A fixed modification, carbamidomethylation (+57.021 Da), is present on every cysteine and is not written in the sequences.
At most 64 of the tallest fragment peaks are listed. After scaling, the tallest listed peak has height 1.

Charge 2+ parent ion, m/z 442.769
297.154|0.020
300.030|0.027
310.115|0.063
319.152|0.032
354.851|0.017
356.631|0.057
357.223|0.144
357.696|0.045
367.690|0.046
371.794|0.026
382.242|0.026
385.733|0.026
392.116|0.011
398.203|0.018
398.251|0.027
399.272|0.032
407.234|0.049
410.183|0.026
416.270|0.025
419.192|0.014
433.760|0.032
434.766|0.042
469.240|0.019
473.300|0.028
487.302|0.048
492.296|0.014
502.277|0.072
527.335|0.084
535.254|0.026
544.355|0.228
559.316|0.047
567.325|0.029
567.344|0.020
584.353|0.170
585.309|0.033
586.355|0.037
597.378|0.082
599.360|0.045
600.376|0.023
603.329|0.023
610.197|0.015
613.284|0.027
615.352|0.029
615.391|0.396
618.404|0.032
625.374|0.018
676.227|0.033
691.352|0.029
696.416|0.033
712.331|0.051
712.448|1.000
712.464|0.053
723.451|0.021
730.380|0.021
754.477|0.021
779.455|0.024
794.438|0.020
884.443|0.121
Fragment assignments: 544.355: y4, 615.391: y5 +A, 712.448: y6 +P, 469.240: b5, 399.272: y3-NH3, 527.335: y4-NH3, 398.251: y7-H2O²⁺, 433.760: prec-H2O²⁺, 297.154: internal PAQ, 398.203: internal TPAQ
Putative peptide: ATPAQIRK
Match probability: 0.95
Mods: none | Elemental formula: C38H69N13O11 | Calculated monoisotopic mass: 883.5240 Da | Protein: ROS/MUCR transcriptional regulator MucR1 (mucR1, A0A0H3C569) | Residues: 57-64 | Precursor neutral mass: 883.523 Da | Order taken from the database: A1-T2, I6-K8

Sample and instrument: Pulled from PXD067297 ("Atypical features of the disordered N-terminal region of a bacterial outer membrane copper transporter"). The sample derives from Caulobacter vibrioides NA1000. Experimental condition: strain: NA1000; medium: PYE. Proteolysis was carried out with trypsin. Mass spectrometer used: timsTOF Pro.